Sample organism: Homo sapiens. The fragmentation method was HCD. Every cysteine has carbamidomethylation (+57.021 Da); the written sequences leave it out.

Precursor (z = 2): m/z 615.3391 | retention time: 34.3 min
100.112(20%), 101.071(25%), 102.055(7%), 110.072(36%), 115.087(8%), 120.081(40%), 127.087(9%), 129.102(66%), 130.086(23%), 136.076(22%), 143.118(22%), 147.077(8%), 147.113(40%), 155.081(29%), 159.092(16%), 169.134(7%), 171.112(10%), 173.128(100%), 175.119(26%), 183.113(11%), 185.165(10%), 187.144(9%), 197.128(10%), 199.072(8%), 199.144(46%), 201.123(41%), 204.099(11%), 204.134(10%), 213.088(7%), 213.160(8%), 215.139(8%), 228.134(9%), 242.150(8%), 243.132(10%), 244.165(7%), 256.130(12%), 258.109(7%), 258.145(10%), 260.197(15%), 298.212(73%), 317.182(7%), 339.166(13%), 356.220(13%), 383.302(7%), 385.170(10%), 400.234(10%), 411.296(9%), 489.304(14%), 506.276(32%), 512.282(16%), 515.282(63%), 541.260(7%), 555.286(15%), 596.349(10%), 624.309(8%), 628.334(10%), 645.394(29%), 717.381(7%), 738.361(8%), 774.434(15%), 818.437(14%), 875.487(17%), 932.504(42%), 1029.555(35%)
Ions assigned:
y1	147.113
y2	260.197
y4	489.304
y6	645.394
y7	774.434
y8	875.487
y9	932.504
y10	1029.555
y10++	515.282
b2	201.123
y1-H2O	129.102
y1-NH3	130.086
y10-H2O++	506.276
b2-H2O	183.113
a2	173.128
int PGT	256.130
int GVT	258.145
int PGTE	385.170
int PGTEGV	541.260
imm(Q)	101.071
imm(E)	102.055
Best candidate: TVPGTEGVTQLK
Estimated probability: 99%
Precursor mass error: -2.2 ppm; Matched intensity: 49%; Protein: Zinc finger FYVE domain-containing protein 21 (ZFYVE21, Q9BQ24); Organism: Homo sapiens; Observed mass: 1228.664 Da; Order not fixed by the main ion series: T1-V2, G7-V8, T9-Q10